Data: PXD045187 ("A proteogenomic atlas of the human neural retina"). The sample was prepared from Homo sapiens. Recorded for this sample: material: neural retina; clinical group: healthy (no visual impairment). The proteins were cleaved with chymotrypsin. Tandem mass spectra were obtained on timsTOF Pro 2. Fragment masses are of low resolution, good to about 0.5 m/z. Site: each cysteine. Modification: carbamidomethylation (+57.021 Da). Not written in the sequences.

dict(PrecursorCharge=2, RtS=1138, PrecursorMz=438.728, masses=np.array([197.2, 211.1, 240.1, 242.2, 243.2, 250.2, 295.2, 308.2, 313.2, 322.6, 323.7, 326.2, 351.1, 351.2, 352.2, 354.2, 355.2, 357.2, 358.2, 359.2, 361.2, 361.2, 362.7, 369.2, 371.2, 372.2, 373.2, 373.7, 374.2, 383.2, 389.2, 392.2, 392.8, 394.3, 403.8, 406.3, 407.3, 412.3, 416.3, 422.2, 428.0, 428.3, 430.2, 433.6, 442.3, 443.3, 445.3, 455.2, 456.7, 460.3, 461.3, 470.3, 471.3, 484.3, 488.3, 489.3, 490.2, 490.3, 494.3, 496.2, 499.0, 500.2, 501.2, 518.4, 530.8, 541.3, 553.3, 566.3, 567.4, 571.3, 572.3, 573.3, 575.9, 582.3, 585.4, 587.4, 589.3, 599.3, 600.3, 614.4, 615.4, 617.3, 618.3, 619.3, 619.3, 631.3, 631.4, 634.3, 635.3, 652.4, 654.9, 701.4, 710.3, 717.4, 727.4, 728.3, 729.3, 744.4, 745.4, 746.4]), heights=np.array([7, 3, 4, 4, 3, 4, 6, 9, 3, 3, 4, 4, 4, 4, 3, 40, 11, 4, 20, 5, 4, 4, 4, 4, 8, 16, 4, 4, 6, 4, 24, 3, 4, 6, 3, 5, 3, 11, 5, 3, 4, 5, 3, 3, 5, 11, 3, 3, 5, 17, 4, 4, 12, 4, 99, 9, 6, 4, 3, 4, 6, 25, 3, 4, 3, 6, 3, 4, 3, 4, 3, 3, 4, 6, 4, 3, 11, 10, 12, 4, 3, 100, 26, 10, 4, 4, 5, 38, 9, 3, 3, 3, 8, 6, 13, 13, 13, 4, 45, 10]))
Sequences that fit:
* IQM(+15.99)VEQL, leaning
* M(+15.99)QLVEQL, doubtful
Neutral mass: 875.441 Da
Ions assigned (top candidate):
m/z 361.2: a3
m/z 372.2: b3-NH3 or y3-NH3
m/z 389.2: b3 or y3
m/z 460.3: a4
m/z 471.3: b4-NH3 or y4-NH3
m/z 488.3: y4
m/z 489.3: y4 M+1
m/z 589.3: a5
m/z 599.3: b5-H2O
m/z 600.3: b5-NH3
m/z 617.3: b5
m/z 635.3: y5
m/z 727.4: b6-H2O
m/z 745.4: b6